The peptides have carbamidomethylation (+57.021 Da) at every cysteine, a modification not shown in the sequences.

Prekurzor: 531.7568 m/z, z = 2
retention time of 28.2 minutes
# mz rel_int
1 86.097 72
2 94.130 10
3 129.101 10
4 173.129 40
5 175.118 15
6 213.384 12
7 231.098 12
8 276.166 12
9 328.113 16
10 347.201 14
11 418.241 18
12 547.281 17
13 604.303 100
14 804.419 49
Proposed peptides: {"EESLGEAATR": "secure, 99%"}
Monoisotopic mass: 1061.4989 Da | Bonds covered: 7 of 9 | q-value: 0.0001 | Measured neutral mass: 1061.499 Da | Residues whose order the peaks leave open: S3-L4
Assigned peaks:
604.303,y6+
86.097,immonium L/I
804.419,y8+
418.241,y4+
547.281,y5+
328.113,b3-H2O+
175.118,y1+
347.201,y3+
231.098,a2+
276.166,y2+

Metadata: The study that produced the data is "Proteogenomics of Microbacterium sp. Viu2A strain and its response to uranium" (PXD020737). Source species: Microbacterium sp. Recorded for this sample: strain: Viu2A. Proteins were subjected to digestion with trypsin. Data were collected on Q Exactive HF.